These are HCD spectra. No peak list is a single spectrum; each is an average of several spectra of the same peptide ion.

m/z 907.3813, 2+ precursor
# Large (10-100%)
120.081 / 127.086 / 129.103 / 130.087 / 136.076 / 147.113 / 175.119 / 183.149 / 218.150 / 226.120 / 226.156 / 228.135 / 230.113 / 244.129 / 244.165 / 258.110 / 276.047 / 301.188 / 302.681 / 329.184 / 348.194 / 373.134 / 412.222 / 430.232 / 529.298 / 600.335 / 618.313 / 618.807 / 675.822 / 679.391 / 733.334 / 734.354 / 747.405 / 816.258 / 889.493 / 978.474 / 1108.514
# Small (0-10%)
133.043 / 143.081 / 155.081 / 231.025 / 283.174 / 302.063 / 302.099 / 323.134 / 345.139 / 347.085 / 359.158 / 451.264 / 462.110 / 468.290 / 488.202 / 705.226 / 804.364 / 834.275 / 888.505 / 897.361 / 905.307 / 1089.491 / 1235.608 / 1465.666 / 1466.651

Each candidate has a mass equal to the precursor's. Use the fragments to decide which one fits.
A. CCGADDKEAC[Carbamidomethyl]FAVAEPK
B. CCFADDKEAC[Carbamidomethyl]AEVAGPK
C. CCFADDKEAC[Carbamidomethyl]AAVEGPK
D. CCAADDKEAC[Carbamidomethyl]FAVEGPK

Answer: D
Count of matched b and y ions: 3 for A, 5 for B, 7 for C and 13 for D.

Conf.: 99%
Annotated peaks:
120.081: F immonium
129.103: y1-H2O
130.087: y1-NH3
133.043: C(cam) immonium
147.113: y1
226.156: y2-H2O
244.165: y2
258.110: internal AAD
283.174: y3-H2O
301.188: y3
302.099: internal ADD
329.184: internal KEA
359.158: internal DDK
373.134: internal AADD
412.222: y4-H2O
430.232: y4
488.202: internal DDKE
529.298: y5
600.335: y6
618.313: y11++
618.807: y11++ iso1
675.822: y12++
733.334: y13++
747.405: y7
978.474: y9
1235.608: y11
1465.666: y13
1466.651: y13 iso1